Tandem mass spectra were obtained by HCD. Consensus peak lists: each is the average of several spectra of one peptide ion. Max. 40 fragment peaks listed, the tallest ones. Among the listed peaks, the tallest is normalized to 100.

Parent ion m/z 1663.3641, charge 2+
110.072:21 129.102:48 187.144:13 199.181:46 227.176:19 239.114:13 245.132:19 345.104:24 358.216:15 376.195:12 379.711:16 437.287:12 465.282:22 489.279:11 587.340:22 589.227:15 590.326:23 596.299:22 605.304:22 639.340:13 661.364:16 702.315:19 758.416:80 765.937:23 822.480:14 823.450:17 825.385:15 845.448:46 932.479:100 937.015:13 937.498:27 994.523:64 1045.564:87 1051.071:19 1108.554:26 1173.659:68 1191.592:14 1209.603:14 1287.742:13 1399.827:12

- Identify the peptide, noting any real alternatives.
  IITHPNFNGNTLDNDIM(+15.99)LIKLSSPATLNSR [near certain, 99%]

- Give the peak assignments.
  y3 +NSR = 376.195; y4 +L = 489.279; y5 +T = 590.326; y6 +A = 661.364; y7 +P = 758.416; y8 +S = 845.448; y9 +S = 932.479; y10 +L = 1045.564; y11 +K = 1173.659; y13 +LI = 1399.827; b2 +II = 227.176; b4 +TH = 465.282; b7 +PNF = 823.450; b8 +N = 937.498; b10 +GN = 1108.554; b11 +T = 1209.603; b11-H2O = 1191.592; b15-NH3++ = 825.385; a2 = 199.181; a4 = 437.287; internal-TH = 239.114; internal-DND = 345.104; Imm-H = 110.072

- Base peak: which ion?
  m/z 932.479 corresponds to y9, i.e. the last 9 residues (SSPATLNSR), charge 1+.

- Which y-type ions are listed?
  y3, y4, y5, y6, y7, y8, y9, y10, y11 and y13.

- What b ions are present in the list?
  b2, b4, b7, b8, b10 and b11.

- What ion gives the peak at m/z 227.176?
  For m/z 227.176, the assignment is b2: the first 2 residues (II), charge 1+.